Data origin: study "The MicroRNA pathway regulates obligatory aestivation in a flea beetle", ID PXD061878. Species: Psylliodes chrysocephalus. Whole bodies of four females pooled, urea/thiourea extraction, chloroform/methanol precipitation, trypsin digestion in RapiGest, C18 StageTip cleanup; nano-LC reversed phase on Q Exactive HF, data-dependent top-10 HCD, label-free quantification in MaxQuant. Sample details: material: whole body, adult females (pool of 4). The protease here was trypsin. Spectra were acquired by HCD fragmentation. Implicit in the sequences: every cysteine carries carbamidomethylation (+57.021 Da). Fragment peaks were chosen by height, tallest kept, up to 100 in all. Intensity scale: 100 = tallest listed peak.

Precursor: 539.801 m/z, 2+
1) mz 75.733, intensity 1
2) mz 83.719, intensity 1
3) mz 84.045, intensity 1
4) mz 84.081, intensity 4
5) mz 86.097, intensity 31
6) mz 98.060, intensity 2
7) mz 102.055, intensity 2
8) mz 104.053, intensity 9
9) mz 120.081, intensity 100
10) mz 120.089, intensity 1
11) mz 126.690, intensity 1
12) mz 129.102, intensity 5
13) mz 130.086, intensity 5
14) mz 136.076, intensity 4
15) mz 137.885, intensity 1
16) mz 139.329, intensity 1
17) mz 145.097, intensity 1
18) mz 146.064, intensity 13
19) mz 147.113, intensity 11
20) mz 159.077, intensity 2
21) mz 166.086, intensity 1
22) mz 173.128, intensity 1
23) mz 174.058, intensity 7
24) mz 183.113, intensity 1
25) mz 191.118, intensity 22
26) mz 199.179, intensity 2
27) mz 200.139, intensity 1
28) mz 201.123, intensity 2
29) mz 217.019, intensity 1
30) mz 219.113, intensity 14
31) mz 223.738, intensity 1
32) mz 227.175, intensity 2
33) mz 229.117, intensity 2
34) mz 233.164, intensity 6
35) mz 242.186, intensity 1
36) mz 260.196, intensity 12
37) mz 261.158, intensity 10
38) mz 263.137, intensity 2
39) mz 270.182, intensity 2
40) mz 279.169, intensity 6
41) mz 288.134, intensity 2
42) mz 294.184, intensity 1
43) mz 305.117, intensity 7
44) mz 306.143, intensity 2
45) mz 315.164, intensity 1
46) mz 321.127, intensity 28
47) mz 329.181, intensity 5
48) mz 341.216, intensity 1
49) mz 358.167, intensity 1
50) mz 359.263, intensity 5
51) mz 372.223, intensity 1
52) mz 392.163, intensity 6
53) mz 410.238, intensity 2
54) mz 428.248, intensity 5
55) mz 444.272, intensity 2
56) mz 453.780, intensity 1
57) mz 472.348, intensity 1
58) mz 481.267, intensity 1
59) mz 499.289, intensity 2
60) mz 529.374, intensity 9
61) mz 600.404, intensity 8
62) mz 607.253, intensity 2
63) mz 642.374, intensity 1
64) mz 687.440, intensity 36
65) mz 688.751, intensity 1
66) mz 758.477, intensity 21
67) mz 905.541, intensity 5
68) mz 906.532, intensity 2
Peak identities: y1 = 147.113; y2 = 260.196; y3 = 359.263; y4 = 472.348; y5 = 529.374; y6 = 600.404; y7 = 687.440; y8 = 758.477; y9 = 905.541; b1 = 174.058; b2 = 321.127; b3 = 392.163; b6 = 607.253; y1-18 = 129.102; y1-17 = 130.086; y2-18 = 242.186; y9-18^2 = 444.272; a1 = 146.064; internal AS = 159.077; internal FA-28 = 191.118; internal FA = 219.113; internal GLV = 270.182; internal FAS-18 = 288.134; internal FAS = 306.143; internal SAGL = 329.181; internal AGLV = 341.216; Imm-K-17 = 84.081; Imm-L/I = 86.097; Imm-M = 104.053; Imm-F = 120.081
Candidate sequences:
- (+42.01)-MFASAGLVLK [99%]
Share of listed intensity explained: 81% | Bonds covered: 9 of 9 | Protein match: Uncharacterized protein (PSYICH_LOCUS470, A0A9P0CH41) | Position in protein: 1-10 | Measured neutral mass: 1077.587 Da